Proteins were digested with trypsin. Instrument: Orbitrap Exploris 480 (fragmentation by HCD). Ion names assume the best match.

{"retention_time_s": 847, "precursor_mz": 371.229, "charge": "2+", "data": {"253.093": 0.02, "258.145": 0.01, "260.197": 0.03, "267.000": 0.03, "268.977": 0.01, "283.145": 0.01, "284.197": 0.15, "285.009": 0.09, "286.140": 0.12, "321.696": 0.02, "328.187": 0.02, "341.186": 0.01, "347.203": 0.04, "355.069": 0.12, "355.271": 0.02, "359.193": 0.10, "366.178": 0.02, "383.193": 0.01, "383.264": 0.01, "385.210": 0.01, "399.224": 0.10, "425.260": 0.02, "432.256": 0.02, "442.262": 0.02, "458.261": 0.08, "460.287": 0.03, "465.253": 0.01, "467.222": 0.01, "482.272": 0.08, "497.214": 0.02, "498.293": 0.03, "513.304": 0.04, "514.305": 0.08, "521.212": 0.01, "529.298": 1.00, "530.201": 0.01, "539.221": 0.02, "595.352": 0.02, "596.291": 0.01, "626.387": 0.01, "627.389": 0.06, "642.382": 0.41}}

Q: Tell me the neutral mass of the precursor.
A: 740.443 Da, where the mass equals 2 times (m/z − 1.00728).

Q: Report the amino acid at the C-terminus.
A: That is lysine (K).

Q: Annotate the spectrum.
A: 284.197 b3, 286.140 int AVD, 321.696 y6^2, 355.271 a4, 359.193 y3, 383.193 int AVDP, 383.264 b4, 399.224 int LAVD, 458.261 y4, 498.293 b5, 529.298 y5, 642.382 y6

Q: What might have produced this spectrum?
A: VLAVDPK (confident)

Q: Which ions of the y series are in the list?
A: y3, y4, y5 and y6.

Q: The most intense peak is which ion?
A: The ion y5 accounts for m/z 529.298: the last 5 residues (AVDPK), charge 1+.